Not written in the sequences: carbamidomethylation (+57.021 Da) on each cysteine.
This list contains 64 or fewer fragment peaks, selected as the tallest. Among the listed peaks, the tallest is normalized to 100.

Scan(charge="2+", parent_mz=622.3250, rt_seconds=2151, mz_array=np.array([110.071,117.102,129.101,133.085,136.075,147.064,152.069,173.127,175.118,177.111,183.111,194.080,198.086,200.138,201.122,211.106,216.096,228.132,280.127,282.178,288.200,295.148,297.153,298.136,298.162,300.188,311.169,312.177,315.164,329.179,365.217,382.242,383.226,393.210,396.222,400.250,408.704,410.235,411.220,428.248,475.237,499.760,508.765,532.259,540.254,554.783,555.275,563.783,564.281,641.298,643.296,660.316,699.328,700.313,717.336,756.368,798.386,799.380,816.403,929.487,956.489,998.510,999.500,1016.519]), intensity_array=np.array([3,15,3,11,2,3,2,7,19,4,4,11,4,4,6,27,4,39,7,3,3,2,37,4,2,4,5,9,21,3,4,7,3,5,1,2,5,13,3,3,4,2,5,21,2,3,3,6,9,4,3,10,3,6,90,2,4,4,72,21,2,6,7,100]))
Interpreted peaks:
175.118 y1 +R
312.177 y2 +H
475.237 y3 +Y
532.259 y4 +G
660.316 y5 +Q
717.336 y6 +G
816.403 y7 +V
408.704 y7 2+
929.487 y8 +I
1016.519 y9 +S
508.765 y9 2+
228.132 b2 +VQ
315.164 b3 +S
428.248 b4 +I
295.148 y2-NH3
643.296 y5-NH3
700.313 y6-NH3
799.380 y7-NH3
998.510 y9-H2O
999.500 y9-NH3
499.760 y9-H2O 2+
563.783 y10-H2O 2+
564.281 y10-NH3 2+
211.106 b2-NH3
297.153 b3-H2O
298.136 b3-NH3
410.235 b4-H2O
411.220 b4-NH3
200.138 a2
400.250 a4
173.127 int(SI-CO)
183.111 int(SI-H2O)
198.086 int(QS-H2O)
201.122 int(SI)
216.096 int(QS)
282.178 int(SIV-H2O)
300.188 int(SIV)
311.169 int(QSI-H2O)
329.179 int(QSI)
110.071 imm(H)
136.075 imm(Y)
Best candidate: VQSIVGQGYHR
Confidence: confident
Mods: none; Formula: C54H86N18O16; Cleavages seen: 9 of 10; Source protein: CCR4-NOT transcription complex subunit 10 (CNOT10, Q9H9A5); Observed mass: 1242.635 Da; Order not fixed by the main ion series: V1-Q2

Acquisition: The sample was prepared from Homo sapiens. Fragmentation method: HCD.